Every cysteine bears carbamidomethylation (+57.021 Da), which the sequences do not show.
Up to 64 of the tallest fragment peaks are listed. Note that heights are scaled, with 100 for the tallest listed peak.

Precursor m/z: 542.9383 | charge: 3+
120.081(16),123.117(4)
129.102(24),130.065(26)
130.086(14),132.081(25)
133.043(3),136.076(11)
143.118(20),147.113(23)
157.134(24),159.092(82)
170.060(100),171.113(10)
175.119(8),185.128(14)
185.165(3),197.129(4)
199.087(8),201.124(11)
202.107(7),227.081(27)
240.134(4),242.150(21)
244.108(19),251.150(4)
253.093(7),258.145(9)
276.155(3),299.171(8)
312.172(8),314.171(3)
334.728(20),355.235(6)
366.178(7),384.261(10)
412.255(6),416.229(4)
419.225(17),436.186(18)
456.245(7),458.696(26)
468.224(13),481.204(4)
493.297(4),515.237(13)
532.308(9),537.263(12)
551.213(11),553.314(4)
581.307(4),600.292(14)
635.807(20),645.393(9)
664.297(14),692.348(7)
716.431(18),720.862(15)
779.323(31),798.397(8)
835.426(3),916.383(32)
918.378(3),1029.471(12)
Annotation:
y1+ +K	147.113
y2+ +E	276.155
y3+ +C	436.186
y4+ +D	551.213
y5+ +I	664.297
y6+ +D	779.323
y7+ +H	916.383
y7++	458.696
y8+ +L	1029.471
y8++	515.237
y10++ +GL	600.292
y11++ +A	635.807
y12++ +L	692.348
y13++ +G	720.862
b2+ +WG	244.108
y1-H2O+	129.102
y1-NH3+	130.086
y2-H2O+	258.145
parent-NH3+++	537.263
int GL-CO	143.118
int LA-CO	157.134
int GL	171.113
int LA	185.128
int GLA	242.150
int LH	251.150
int HD	253.093
int GLAG	299.171
int LAGL	355.235
int LHD	366.178
int HDID	481.204
Imm-C(cam)	133.043
Imm-W	159.092
Proposed peptides:
  WGLAGLLHDIDCEK	99%
Modifications: only the fixed ones; Molecular formula: C72H111N19O22S; Theoretical neutral mass: 1625.7872 Da; Matched intensity: 57%; Bond coverage: 12 of 13; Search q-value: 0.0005; Taxon: Acetivibrio thermocellus; Order taken from the database: G5-L6

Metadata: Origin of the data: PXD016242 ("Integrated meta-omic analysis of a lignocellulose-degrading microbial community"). The sample: organism: SEM1b microbial consortium (Ruminiclostridium thermocellum, Coprothermobacter proteolyticus, Methanothermobacter thermautotrophicus and others); material: cells from culture; medium: spruce cellulose medium; time: 13 h. Digestion was done with trypsin. Instrument used: Q Exactive. Fragmentation used: HCD.